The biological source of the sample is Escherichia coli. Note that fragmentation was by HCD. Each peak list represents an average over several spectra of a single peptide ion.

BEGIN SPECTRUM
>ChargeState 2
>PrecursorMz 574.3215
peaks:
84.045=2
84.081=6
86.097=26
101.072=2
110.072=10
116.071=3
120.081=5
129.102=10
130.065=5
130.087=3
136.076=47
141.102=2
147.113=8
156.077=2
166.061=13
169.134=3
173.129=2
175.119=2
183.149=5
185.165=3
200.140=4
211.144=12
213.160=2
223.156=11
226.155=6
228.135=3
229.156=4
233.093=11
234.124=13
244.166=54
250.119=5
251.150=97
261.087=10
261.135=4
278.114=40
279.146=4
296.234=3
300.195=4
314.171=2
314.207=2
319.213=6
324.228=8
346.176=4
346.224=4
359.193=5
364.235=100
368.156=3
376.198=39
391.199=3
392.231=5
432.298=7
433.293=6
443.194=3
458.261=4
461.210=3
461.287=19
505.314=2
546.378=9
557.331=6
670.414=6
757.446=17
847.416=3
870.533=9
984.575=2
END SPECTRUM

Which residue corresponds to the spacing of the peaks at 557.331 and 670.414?
The gap amounts to 113.083; the matching residue is leucine or isoleucine (L/I) at residue mass 113.084.

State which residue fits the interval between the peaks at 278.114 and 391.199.
Delta = 113.085; match: leucine or isoleucine (L/I) (residue mass 113.084).

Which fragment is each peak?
{"y1 +K": 147.113, "y2 +P": 244.166, "y3 +D": 359.193, "y4 +V": 458.261, "y5 +V": 557.331, "y6 +L": 670.414, "y7 +S": 757.446, "y8 +I": 870.533, "y9 +N": 984.575, "b2 +YN": 278.114, "b3 +I": 391.199, "y1-H2O": 129.102, "y1-NH3": 130.087, "y2-H2O": 226.155, "b2-NH3": 261.087, "a2": 250.119, "SLV internal": 300.195, "VVD internal": 314.171, "ISL internal": 314.207, "immonium K-NH3": 84.081, "immonium L/I": 86.097, "immonium Y": 136.076}

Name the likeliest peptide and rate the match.
YNISLVVDPK
Chance of being right: 99%
Competing matches: none in contention

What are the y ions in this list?
y1, y2, y3, y4, y5, y6, y7, y8 and y9.

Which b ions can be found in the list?
b2 and b3.

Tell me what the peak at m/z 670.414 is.
m/z 670.414 corresponds to y6, i.e. the last 6 residues (LVVDPK), charge 1+.